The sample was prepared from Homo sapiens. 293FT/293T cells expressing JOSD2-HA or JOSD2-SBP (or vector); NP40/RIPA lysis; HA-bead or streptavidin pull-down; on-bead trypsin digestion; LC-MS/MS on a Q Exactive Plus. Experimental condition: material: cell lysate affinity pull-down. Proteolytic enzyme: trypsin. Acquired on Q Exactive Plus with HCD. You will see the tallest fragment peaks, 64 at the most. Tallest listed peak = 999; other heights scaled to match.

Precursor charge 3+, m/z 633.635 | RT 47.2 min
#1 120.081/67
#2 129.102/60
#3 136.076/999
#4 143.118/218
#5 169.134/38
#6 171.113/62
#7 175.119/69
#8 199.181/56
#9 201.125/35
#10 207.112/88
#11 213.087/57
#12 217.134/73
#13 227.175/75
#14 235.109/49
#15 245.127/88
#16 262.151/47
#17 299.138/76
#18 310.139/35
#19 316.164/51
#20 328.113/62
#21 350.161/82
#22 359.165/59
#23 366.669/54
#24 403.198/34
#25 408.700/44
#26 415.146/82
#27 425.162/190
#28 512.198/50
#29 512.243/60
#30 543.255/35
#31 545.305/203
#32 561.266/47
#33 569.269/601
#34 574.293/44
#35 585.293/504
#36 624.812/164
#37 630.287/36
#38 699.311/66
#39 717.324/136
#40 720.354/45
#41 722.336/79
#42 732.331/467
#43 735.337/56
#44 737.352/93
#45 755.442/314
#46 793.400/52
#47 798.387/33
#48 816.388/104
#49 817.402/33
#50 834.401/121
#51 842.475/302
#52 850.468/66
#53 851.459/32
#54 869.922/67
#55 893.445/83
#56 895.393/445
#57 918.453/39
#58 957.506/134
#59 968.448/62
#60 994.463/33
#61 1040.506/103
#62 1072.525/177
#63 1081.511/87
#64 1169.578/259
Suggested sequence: GIPFASASSSVYYGSYSR
Estimated confidence: 99%
Modifications: none
Molecular formula: C86H123N21O28
Theoretical neutral mass: 1897.8846 Da
Intensity explained: 41%
Bond coverage: 8 of 17
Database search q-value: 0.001
Taxon: Homo sapiens
Neutral mass: 1897.883 Da
What each peak is: Imm-F 120.081, Imm-Y 136.076, a2 143.118, b2 171.113, y1 175.119, y2-NH3 245.127, y2 262.151, internal-PFA 316.164, y6^2+ 366.669, internal-PFAS 403.198, y4 512.243, internal-PFASAS 561.266, y5 569.269, y6 732.331, y7 895.393, y8 994.463